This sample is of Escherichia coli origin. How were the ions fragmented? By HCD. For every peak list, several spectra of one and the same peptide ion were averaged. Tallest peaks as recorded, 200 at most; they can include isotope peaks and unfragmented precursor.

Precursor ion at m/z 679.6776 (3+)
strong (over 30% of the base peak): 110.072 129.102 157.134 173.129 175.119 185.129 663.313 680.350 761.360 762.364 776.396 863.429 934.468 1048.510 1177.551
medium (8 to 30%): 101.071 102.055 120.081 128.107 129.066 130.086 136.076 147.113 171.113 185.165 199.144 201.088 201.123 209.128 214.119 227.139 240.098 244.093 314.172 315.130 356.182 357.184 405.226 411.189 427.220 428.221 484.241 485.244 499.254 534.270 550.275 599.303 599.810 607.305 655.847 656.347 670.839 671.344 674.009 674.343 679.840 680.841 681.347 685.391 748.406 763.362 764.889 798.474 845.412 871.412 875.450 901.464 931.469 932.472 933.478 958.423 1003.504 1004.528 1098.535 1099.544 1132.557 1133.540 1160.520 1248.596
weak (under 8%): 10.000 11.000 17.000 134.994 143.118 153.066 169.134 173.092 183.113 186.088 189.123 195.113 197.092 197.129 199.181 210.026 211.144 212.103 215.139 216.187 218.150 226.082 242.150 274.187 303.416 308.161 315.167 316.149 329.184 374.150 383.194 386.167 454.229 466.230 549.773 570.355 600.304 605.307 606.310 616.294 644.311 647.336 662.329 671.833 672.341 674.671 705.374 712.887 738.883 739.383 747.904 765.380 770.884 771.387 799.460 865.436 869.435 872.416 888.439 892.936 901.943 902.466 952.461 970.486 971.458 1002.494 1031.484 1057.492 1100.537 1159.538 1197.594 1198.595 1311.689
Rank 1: GADGNQAIIVGAVHEC[Carbamidomethyl]LNAK
Probability correct: 90%
Modifications: carbamidomethylation on C16 | Molecular formula: C85H141N27O29S
Labelled peaks:
- a2, 101.071
- imm E, 102.055
- imm H, 110.072
- b2, 129.066
- y1-H2O, 129.102
- y1-NH3, 130.086
- y1, 147.113
- y2-NH3, 201.123
- y2, 218.150
- b3-H2O, 226.082
- b3, 244.093
- y3-NH3, 315.167
- y10++, 549.773
- y10++ 13C, 550.275
- y11++, 599.303
- y11++ 13C, 599.810
- y11++ 13C2, 600.304
- y5, 605.307
- y12-NH3++, 647.336
- y12++, 655.847
- y12++ 13C, 656.347
- precursor-NH3+++, 674.009
- precursor-NH3+++ 13C, 674.343
- precursor-NH3+++ 13C2, 674.671
- y14++, 747.904
- y7, 871.412
- y7 13C, 872.416
- y8-H2O, 952.461
- y8, 970.486
- y10, 1098.535
- y10 13C, 1099.544
- y10 13C2, 1100.537
- y11, 1197.594
- y11 13C, 1198.595